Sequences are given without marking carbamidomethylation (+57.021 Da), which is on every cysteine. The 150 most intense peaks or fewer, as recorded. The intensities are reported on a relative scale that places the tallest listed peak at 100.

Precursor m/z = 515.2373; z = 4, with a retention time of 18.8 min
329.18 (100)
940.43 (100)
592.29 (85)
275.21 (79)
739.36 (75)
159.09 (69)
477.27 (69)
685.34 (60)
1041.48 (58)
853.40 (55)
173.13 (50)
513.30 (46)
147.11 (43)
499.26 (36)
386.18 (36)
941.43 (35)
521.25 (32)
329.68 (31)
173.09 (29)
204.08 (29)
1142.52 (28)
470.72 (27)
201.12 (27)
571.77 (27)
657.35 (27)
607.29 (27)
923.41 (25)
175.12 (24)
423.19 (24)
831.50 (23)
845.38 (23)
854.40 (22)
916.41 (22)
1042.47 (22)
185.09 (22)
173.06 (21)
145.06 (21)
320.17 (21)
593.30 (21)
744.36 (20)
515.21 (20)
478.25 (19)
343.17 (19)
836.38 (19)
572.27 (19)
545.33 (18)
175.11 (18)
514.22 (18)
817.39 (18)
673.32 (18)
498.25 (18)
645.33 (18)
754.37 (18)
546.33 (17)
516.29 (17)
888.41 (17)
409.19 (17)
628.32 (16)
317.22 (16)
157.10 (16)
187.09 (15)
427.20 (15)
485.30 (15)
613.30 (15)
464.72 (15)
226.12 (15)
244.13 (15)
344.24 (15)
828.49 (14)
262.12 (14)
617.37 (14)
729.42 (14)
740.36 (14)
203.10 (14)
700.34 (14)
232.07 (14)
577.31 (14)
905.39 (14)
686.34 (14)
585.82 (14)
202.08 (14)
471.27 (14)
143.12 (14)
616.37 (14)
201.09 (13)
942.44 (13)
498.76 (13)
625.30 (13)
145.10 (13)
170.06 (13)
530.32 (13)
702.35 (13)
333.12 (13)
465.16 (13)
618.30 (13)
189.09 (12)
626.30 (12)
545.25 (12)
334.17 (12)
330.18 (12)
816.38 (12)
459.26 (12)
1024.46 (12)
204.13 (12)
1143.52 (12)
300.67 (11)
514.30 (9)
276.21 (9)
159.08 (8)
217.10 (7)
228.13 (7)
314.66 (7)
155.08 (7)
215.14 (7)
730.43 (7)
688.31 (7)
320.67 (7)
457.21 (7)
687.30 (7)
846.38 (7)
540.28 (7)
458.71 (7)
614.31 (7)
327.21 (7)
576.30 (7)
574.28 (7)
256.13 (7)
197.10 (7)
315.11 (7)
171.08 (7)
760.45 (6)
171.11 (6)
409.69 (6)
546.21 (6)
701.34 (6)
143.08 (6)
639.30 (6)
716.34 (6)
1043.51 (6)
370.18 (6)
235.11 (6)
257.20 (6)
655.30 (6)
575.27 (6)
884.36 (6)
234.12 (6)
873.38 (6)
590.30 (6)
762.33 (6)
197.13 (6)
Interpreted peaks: a2 = 145.06, internal AT-CO = 145.10, y1 = 147.11, internal AT-H2O = 155.08, W immonium = 159.09, internal TS-H2O = 171.08, b2 = 173.06, internal AT = 173.09, internal TT-CO = 175.11, internal TT-H2O = 185.09, internal TS = 189.09, a3 = 202.08, internal TT = 203.10, internal CA-CO = 204.08, internal CA = 232.07, internal NF-CO = 234.12, internal DK = 244.13, y2-H2O = 257.20, internal NF = 262.12, y2 = 275.21, y2 M+1 = 276.21, internal CAT-H2O = 315.11, internal GRL = 327.21, internal CAT = 333.12, b6-H2O++ = 334.17, b6++ = 343.17, y6++ = 370.18, b4 = 386.18, b7++ = 423.19, y7++ = 427.20, b8++ = 458.71, internal FDSD = 465.16, y8++ = 470.72, a5 = 471.27, y4 = 477.27, b5 = 499.26, y9++ = 521.25, y10++ = 571.77, y10++ M+1 = 572.27, y5-H2O = 574.28, y5-NH3 = 575.27, y5 = 592.29, y11++ = 607.29, a6 = 657.35, b6 = 685.34, b6 M+1 = 686.34, y12++ = 687.30, y6 = 739.36, y6 M+1 = 740.36, y7-NH3 = 836.38, b7 = 845.38, b7 M+1 = 846.38, y7 = 853.40, y7 M+1 = 854.40, a8 = 888.41, b8 = 916.41, y8-NH3 = 923.41, y8 = 940.43, y8 M+1 = 941.43, y8 M+2 = 942.44, y9-NH3 = 1024.46, y9 = 1041.48, y10 = 1142.52, y10 M+1 = 1143.52
Likeliest peptide: GDGRLWCATTSNFDSDKK 99%
Elemental formula: C86H132N26O31S
Theoretical neutral mass: 2056.9273 Da
Cleavages seen: 14 of 17
Residues whose order the peaks leave open: G1-D2, G3-R4, S15-D16

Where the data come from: Taxon: Homo sapiens. Experimental condition: material: extracellular vesicles from monocyte-derived macrophages. The enzyme used for digestion was trypsin. These are HCD spectra.